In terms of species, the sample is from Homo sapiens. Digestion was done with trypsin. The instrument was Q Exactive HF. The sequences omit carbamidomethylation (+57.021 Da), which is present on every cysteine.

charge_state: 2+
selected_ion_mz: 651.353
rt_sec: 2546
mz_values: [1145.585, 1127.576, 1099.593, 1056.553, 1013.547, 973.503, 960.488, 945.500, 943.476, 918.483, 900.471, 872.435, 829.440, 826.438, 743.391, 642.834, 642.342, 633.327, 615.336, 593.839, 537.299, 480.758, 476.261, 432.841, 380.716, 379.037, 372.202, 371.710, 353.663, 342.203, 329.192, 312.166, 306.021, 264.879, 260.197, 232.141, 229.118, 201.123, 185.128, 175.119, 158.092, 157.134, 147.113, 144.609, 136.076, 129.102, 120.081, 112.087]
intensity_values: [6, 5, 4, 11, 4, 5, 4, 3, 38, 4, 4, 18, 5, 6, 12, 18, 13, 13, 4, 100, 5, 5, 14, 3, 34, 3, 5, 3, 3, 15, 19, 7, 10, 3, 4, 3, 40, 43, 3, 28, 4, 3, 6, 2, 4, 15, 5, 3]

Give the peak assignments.
593.839	y10 2+
201.123	a2
229.118	b2
943.476	y8-NH3
380.716	y6 2+
175.119	y1
329.192	y3
642.834	prec-NH3 2+
872.435	y7-NH3
342.203	b3
476.261	y4
642.342	prec-H2O 2+
743.391	y6-NH3
1056.553	y9-NH3
312.166	y3-NH3
826.438	b7
1127.576	b10
537.299	y9 2+
120.081	imm F
372.202	y6-NH3 2+
480.758	y8 2+
973.503	b8
615.336	y5-NH3
1099.593	a10
158.092	y1-NH3
960.488	y8
112.087	imm R-NH3
232.141	y2
157.134	internal LA-CO
185.128	internal LA

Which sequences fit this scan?
DLLAEQRFPGR
ID confidence: 99%

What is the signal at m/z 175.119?
For m/z 175.119, the assignment is y1: the last residue (R), charge 1+.